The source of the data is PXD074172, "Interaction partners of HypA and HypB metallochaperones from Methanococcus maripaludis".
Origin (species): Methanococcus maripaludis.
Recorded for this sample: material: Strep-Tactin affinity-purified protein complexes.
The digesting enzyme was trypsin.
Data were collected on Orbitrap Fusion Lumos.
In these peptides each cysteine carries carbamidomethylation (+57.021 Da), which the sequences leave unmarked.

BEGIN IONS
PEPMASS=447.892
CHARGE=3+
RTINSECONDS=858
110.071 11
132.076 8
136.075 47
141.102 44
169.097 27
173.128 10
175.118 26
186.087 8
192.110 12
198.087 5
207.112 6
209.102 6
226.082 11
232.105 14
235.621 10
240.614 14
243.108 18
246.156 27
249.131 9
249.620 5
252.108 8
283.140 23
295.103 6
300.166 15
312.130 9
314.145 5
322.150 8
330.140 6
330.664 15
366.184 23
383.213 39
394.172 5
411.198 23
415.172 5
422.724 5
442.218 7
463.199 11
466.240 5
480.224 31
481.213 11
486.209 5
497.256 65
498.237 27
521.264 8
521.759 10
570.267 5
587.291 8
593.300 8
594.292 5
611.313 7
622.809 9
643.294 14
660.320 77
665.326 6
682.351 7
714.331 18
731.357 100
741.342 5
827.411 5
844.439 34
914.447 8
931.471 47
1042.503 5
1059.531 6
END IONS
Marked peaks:
ion	m/z
y1	175.118
y2	246.156
y3	383.213
y3(2+)	192.110
y4	497.256
y4(2+)	249.131
y5	660.320
y5(2+)	330.664
y6	731.357
y6(2+)	366.184
y7	844.439
y7(2+)	422.724
y8	931.471
y8(2+)	466.240
y9	1059.531
y10(2+)	587.291
y11(2+)	622.809
b2	169.097
b3	283.140
b4	411.198
b6	611.313
b7	682.351
y5-NH3	643.294
y5-NH3(2+)	322.150
y6-NH3	714.331
y8-NH3	914.447
y9-NH3	1042.503
y9-H2O(2+)	521.264
y9-NH3(2+)	521.759
b4-NH3	394.172
b6-H2O	593.300
b6-NH3	594.292
b7-NH3	665.326
a2	141.102
precursor-NH3(3+)	442.218
internal AN	186.087
internal HA	209.102
internal NQ	243.108
internal NH	252.108
internal NQS-H2O	312.130
internal ANQ	314.145
internal NQS	330.140
internal YNH	415.172
internal AYNH	486.209
immonium H	110.071
immonium Y	136.075
Best hit: PANQSLAYNHAR, probability 0.99
Molecular formula: C57H88N20O18; Calculated mass: 1340.6585 Da; Explained intensity: 81%; Cleavages seen: 11 of 11; Precursor neutral mass: 1340.654 Da; Stretches of unproven order: none